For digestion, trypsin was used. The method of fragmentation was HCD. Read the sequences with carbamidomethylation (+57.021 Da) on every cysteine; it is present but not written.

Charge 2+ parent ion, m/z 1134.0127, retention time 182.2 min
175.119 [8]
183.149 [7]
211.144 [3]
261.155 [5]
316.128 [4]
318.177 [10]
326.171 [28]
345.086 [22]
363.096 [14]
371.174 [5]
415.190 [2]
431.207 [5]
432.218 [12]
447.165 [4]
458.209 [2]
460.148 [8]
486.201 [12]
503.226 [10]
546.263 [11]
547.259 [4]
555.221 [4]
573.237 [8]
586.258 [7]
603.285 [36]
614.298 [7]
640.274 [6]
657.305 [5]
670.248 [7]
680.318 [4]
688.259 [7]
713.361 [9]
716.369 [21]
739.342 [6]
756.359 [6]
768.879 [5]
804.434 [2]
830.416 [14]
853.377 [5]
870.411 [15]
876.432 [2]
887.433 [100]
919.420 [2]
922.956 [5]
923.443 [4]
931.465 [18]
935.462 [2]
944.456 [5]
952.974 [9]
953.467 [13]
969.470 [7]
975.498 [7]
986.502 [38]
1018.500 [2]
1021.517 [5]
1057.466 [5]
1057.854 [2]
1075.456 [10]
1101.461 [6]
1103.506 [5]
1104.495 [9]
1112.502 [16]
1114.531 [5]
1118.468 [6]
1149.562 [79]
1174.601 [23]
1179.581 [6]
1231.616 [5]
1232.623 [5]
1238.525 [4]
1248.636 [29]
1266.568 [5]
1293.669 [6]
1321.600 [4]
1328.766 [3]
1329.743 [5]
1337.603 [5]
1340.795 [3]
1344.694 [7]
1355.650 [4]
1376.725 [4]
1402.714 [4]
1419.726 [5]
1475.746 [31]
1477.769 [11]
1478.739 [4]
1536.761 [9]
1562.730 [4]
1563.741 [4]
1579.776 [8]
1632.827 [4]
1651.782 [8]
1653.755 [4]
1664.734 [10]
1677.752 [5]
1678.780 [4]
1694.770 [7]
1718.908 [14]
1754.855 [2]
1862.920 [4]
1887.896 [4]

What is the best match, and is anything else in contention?
DSCPLDCK[Carbamyl]VYVGNLGNNGNK
Confidence: 99%

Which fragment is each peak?
261.155: y2+ | 318.177: y3+ | 432.218: y4+ | 546.263: y5+ | 603.285: y6+ | 716.369: y7+ | 830.416: y8+ | 887.433: y9+ | 986.502: y10+ | 1149.562: y11+ | 1248.636: y12+ | 1419.726: y13+ | 1579.776: y14+ | 1694.770: y15+ | 952.974: y17++ | 363.096: b3+ | 460.148: b4+ | 573.237: b5+ | 688.259: b6+ | 1118.468: b9+ | 1664.734: b14+ | 415.190: y4-NH3+ | 586.258: y6-NH3+ | 870.411: y9-NH3+ | 969.470: y10-NH3+ | 1231.616: y12-NH3+ | 1402.714: y13-NH3+ | 1562.730: y14-NH3+ | 1677.752: y15-NH3+ | 1887.896: y17-NH3+ | 944.456: y17-NH3++ | 345.086: b3-H2O+ | 555.221: b5-H2O+ | 670.248: b6-H2O+ | 183.149: int(PL-CO) | 211.144: int(PL) | 326.171: int(PLD) | 371.174: int(CPL) | 431.207: int(CK[Carbamyl]V) | 447.165: int(DCK[Carbamyl]) | 458.209: int(SCPL) | 486.201: int(CPLD) | 657.305: int(PLDCK[Carbamyl]) | 953.467: y17++ isotope | 1232.623: y12-NH3+ isotope | 1563.741: y14-NH3+ isotope